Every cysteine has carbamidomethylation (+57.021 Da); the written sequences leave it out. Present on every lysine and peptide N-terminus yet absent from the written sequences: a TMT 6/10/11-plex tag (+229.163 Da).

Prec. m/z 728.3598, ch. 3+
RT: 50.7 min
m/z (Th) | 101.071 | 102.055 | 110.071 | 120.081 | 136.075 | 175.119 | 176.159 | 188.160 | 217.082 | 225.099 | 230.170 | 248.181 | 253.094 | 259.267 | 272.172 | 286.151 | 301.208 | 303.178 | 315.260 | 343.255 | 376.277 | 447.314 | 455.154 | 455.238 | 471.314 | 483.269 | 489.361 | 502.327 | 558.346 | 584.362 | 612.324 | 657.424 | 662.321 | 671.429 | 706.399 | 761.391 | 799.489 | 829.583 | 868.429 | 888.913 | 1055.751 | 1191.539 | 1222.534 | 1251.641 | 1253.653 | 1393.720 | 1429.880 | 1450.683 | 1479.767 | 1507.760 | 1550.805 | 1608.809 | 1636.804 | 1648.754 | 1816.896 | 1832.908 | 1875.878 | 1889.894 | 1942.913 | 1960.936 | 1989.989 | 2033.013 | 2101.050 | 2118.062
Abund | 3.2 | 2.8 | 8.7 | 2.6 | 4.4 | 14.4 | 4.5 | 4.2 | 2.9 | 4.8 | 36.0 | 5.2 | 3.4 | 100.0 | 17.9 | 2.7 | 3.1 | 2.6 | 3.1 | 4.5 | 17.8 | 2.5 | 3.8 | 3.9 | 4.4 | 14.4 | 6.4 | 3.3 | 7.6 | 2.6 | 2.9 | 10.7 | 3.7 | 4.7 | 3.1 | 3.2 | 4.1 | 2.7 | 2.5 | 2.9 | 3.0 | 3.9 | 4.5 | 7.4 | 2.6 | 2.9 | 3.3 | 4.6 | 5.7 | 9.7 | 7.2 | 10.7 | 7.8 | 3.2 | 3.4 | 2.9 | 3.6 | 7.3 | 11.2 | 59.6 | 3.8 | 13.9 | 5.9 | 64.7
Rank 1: LQSLQETAEAANEPM[Oxidation]QR plus a sodium ion in place of a proton (+21.982 Da), site not determined [0.40]
Interpreted peaks: 230.17 is whole tag; 175.12 is y1+; 483.27 is y4-CH4SO+; 1608.81 is a13+; 1507.76 is b12+; 1636.80 is b13+; 558.35 is b3+; 1251.64 is b9+; 1479.77 is a12+; 671.43 is b4+; 343.26 is b1+; 471.31 is b2+; 799.49 is b5+; 1191.54 is y11-CH4SO+; 1816.90 is b15-CH4SO+; 1648.75 is y15-CH4SO+; 101.07 is Q immonium; 315.26 is a1+; 1393.72 is b11+; 102.06 is E immonium; 286.15 is y2-NH3+; 303.18 is y2+; 868.43 is y8-CH4SO+

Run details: The biological material was derived from Bacillus subtilis PY79. Sample conditions: strain: PY79; material: mature spores; extract: high pH reversed-phase peptide fraction; fraction: 1. Peptides were generated by digestion with trypsin. Mass spectrometer: Orbitrap Fusion.